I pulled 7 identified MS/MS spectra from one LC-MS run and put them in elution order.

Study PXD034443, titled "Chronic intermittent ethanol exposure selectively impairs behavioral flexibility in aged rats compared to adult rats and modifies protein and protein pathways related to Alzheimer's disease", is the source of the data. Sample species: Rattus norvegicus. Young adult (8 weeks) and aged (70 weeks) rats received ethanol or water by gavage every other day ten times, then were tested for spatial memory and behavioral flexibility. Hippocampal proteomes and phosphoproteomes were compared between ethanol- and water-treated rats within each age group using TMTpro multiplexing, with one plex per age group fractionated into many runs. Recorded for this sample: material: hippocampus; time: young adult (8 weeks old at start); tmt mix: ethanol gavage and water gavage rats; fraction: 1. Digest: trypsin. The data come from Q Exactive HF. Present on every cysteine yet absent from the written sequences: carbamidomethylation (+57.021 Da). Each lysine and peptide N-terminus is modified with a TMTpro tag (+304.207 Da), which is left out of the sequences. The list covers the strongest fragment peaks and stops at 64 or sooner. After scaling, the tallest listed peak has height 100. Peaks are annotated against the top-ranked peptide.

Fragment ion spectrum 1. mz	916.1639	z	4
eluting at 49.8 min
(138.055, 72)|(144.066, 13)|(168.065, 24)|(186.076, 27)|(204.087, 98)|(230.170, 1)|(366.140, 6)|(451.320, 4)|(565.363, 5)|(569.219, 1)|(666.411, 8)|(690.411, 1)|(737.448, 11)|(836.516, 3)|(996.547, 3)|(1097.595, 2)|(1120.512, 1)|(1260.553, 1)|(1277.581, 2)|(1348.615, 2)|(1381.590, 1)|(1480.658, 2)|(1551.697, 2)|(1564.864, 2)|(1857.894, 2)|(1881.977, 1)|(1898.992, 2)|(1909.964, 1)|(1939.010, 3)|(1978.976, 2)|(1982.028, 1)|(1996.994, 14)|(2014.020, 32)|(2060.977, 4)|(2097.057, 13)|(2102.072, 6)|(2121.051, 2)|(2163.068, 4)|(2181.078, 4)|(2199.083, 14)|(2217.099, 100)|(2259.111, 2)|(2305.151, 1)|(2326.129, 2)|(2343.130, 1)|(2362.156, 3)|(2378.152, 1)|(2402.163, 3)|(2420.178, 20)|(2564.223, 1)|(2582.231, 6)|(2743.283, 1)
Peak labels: 138.055 is oxonium HexNAc fragment; 144.066 is oxonium HexNAc fragment; 168.065 is oxonium HexNAc-2H2O; 186.076 is oxonium HexNAc-H2O; 204.087 is oxonium HexNAc; 366.140 is oxonium HexHexNAc; 451.320 is y1; 565.363 is y2; 666.411 is y3; 737.448 is y4; 836.516 is y5; 996.547 is y6; 1097.595 is y7; 1260.553 is b8-NH3; 1277.581 is b8; 1348.615 is b9; 2014.020 is Y0; 2217.099 is Y1; 2420.178 is Y2; 2582.231 is Y3
First choice: DYGNYTCVATNK plus an N-glycan near 1648 Da; its composition is open
Match probability: 90%

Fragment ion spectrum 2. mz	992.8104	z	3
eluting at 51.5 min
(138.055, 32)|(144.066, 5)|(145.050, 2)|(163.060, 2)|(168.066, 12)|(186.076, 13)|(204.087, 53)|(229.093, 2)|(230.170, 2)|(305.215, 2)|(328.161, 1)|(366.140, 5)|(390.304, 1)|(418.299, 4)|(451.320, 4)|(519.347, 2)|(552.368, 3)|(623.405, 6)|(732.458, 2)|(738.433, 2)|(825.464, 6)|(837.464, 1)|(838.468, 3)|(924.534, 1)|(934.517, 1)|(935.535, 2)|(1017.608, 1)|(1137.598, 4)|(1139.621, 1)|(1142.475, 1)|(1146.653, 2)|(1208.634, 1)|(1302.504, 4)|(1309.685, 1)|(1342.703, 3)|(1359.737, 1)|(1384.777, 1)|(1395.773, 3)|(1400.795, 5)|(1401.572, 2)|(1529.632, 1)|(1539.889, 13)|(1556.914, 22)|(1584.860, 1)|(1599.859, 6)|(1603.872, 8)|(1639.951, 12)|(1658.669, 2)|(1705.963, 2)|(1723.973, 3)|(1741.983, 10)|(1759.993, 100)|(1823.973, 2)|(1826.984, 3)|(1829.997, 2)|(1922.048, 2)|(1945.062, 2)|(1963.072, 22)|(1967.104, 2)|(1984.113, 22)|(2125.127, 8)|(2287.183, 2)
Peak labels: 138.055 is oxonium HexNAc fragment; 144.066 is oxonium HexNAc fragment; 168.066 is oxonium HexNAc-2H2O; 186.076 is oxonium HexNAc-H2O; 204.087 is oxonium HexNAc; 305.215 is tag ion; 366.140 is oxonium HexHexNAc; 390.304 is a1; 418.299 is b1; 451.320 is y1; 519.347 is b2; 552.368 is y2; 623.405 is y3; 732.458 is b4; 738.433 is y4; 825.464 is y5; 924.534 is y6; 934.517 is b6; 1139.621 is y8; 1556.914 is Y0; 1759.993 is Y1; 1963.072 is Y2; 2125.127 is Y3; 2287.183 is Y4
First choice: ITN[Glycan:HexNAc3Hex5]VSDATK
Match probability: 90%
Intensity explained: 70%

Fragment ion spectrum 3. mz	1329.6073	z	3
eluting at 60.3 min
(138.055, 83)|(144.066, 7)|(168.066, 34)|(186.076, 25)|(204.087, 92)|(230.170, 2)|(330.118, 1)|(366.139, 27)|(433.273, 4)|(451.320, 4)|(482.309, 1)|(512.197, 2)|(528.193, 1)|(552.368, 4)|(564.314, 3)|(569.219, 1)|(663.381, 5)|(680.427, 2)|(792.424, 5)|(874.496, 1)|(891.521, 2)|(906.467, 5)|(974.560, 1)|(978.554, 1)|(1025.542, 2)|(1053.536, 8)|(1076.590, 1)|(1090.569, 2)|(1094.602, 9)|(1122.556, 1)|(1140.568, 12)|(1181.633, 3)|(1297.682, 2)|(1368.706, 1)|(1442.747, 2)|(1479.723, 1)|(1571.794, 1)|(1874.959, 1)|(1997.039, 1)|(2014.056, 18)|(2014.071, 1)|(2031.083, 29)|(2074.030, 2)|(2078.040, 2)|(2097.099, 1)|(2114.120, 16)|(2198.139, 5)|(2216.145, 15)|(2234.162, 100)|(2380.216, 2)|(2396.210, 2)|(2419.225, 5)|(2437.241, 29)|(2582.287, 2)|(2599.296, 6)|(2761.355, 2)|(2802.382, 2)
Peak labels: 138.055 is oxonium HexNAc fragment; 144.066 is oxonium HexNAc fragment; 168.066 is oxonium HexNAc-2H2O; 186.076 is oxonium HexNAc-H2O; 204.087 is oxonium HexNAc; 366.139 is oxonium HexHexNAc; 433.273 is b1; 451.320 is y1; 512.197 is oxonium HexHexNAcFuc; 528.193 is oxonium Hex2HexNAc; 552.368 is y2; 564.314 is b2; 663.381 is b3; 680.427 is y3; 792.424 is b4; 874.496 is y5-NH3; 891.521 is y5; 906.467 is b5; 978.554 is y6; 1025.542 is a6; 1053.536 is b6; 1122.556 is b7-H2O; 1140.568 is b7; 1368.706 is y9; 1479.723 is b10; 2031.083 is Y0; 2234.162 is Y1; 2380.216 is Y1+Fuc; 2437.241 is Y2; 2599.296 is Y3; 2761.355 is Y4
First choice: QMVENFSPNQTK, glycosylated (about 1956 Da of glycan, composition uncertain)
Match probability: 90%

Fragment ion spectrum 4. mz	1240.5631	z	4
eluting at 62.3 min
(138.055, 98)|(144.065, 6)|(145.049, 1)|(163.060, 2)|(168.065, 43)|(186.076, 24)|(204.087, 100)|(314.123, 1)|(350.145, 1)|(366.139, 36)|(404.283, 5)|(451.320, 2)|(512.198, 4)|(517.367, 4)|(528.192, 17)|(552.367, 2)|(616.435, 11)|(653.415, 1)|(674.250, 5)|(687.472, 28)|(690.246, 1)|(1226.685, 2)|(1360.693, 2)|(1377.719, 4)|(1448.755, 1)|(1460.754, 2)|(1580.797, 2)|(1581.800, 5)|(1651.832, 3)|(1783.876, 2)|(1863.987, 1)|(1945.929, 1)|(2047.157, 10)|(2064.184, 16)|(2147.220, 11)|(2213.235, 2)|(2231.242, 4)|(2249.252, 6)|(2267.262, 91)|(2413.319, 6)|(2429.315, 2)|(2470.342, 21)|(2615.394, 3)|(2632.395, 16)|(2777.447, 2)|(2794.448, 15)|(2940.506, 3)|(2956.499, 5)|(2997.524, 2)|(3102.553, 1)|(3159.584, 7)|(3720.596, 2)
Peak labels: 138.055 is oxonium HexNAc fragment; 144.065 is oxonium HexNAc fragment; 168.065 is oxonium HexNAc-2H2O; 186.076 is oxonium HexNAc-H2O; 204.087 is oxonium HexNAc; 366.139 is oxonium HexHexNAc; 404.283 is b1; 451.320 is y1; 512.198 is oxonium HexHexNAcFuc; 517.367 is b2; 528.192 is oxonium Hex2HexNAc; 552.367 is y2; 616.435 is b3; 653.415 is y3; 687.472 is b4; 1226.685 is b9; 1360.693 is y10-NH3; 1377.719 is y10; 1448.755 is y11; 2064.184 is Y0; 2267.262 is Y1; 2413.319 is Y1+Fuc; 2470.342 is Y2; 2632.395 is Y3; 2794.448 is Y4; 2956.499 is Y5
First choice: VLVAPPSEEANTTK plus an N-glycan near 2895 Da; its composition is open
Match probability: 90%

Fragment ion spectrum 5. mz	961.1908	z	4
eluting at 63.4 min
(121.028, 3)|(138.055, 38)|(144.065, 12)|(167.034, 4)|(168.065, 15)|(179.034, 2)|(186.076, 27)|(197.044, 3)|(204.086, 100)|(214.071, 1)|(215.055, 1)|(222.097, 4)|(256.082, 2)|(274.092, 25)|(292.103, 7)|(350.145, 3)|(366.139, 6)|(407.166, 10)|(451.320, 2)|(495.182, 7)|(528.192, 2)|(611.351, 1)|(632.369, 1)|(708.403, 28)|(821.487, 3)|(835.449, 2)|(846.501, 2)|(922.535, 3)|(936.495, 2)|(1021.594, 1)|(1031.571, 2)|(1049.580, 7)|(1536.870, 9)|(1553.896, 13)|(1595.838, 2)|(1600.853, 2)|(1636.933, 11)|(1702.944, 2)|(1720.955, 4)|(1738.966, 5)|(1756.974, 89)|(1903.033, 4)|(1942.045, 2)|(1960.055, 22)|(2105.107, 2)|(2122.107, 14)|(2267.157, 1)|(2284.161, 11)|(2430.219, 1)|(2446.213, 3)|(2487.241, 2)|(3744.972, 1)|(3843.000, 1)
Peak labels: 138.055 is oxonium HexNAc fragment; 144.065 is oxonium HexNAc fragment; 168.065 is oxonium HexNAc-2H2O; 186.076 is oxonium HexNAc-H2O; 204.086 is oxonium HexNAc; 274.092 is oxonium NeuAc-H2O; 292.103 is oxonium NeuAc; 366.139 is oxonium HexHexNAc; 451.320 is y1; 528.192 is oxonium Hex2HexNAc; 611.351 is y2; 632.369 is b4; 708.403 is y3; 821.487 is y4; 846.501 is b6; 922.535 is y5; 1553.896 is Y0; 1756.974 is Y1; 1903.033 is Y1+Fuc; 1960.055 is Y2; 2122.107 is Y3; 2284.161 is Y4; 2446.213 is Y5
First choice: GGNVTLPCK carrying about 2288 Da of N-glycan of unsettled composition
Match probability: 90%

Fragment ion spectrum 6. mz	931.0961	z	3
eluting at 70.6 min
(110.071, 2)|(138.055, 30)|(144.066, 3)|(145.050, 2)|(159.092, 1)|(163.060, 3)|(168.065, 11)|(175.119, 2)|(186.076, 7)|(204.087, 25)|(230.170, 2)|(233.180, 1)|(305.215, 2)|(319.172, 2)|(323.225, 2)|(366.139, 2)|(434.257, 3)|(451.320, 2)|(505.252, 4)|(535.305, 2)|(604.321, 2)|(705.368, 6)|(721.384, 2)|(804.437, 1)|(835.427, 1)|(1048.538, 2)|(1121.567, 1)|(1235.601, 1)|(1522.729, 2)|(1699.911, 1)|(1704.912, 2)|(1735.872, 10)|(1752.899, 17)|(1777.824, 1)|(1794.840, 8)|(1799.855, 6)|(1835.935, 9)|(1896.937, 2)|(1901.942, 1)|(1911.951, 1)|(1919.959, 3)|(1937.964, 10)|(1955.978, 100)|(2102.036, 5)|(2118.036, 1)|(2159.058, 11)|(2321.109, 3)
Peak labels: 138.055 is oxonium HexNAc fragment; 144.066 is oxonium HexNAc fragment; 159.092 is imm(W); 168.065 is oxonium HexNAc-2H2O; 175.119 is y1; 186.076 is oxonium HexNAc-H2O; 204.087 is oxonium HexNAc; 305.215 is tag ion; 319.172 is y3; 366.139 is oxonium HexHexNAc; 434.257 is b1; 505.252 is y4; 535.305 is b2; 604.321 is y5; 705.368 is y6; 721.384 is b3; 804.437 is y7; 835.427 is b4; 1048.538 is b6; 1752.899 is Y0; 1955.978 is Y1; 2102.036 is Y1+Fuc; 2159.058 is Y2; 2321.109 is Y3
First choice: ETWNN[Glycan:HexNAc2Hex3Fuc1]VTVWGSR
Match probability: 90%
Intensity explained: 76%

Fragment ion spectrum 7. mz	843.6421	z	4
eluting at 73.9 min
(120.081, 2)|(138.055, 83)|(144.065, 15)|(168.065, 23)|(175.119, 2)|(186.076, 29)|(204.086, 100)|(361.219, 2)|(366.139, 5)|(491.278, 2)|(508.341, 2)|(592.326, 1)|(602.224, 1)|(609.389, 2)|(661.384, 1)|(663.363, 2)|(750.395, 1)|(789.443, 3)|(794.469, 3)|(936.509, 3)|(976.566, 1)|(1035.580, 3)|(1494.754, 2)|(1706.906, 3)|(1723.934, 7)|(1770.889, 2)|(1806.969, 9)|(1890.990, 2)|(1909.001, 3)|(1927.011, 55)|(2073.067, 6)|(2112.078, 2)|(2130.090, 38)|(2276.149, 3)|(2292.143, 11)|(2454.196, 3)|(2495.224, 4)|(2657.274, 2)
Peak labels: 138.055 is oxonium HexNAc fragment; 144.065 is oxonium HexNAc fragment; 168.065 is oxonium HexNAc-2H2O; 175.119 is y1; 186.076 is oxonium HexNAc-H2O; 204.086 is oxonium HexNAc; 361.219 is y3; 366.139 is oxonium HexHexNAc; 491.278 is b2; 592.326 is b3; 663.363 is b4; 750.395 is b5; 976.566 is b7; 1723.934 is Y0; 1927.011 is Y1; 2073.067 is Y1+Fuc; 2130.090 is Y2; 2276.149 is Y2+Fuc; 2292.143 is Y3; 2454.196 is Y4
First choice: GETASLLCN[Glycan:HexNAc5Hex3Fuc1]ISVR
Match probability: 90%
Intensity explained: 89%